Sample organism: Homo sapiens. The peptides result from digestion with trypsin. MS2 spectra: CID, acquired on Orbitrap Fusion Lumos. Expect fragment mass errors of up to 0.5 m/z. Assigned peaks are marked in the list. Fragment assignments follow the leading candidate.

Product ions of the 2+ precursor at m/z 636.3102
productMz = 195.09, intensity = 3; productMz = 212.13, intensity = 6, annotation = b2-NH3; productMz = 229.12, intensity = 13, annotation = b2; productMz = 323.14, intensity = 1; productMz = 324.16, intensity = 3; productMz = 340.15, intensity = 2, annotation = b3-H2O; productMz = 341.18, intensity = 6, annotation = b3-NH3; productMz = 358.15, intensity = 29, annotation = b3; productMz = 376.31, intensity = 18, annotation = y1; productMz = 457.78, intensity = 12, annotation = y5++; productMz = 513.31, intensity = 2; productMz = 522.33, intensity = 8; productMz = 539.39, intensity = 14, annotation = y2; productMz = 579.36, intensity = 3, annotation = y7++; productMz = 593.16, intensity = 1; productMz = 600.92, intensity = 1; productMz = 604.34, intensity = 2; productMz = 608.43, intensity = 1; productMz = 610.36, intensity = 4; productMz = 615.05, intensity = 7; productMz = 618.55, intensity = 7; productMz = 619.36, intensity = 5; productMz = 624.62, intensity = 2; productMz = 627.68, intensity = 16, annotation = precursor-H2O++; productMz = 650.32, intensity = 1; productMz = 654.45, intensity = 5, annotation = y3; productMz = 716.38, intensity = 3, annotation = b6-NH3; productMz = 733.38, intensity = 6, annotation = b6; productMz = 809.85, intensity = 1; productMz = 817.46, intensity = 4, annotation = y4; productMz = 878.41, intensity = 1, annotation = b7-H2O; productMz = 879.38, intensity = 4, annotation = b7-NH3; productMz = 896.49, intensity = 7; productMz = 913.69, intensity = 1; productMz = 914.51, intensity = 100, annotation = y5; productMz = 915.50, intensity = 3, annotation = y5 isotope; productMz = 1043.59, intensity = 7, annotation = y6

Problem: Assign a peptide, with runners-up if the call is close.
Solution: {"NNEPYDYK[+229.1629]": "99%"}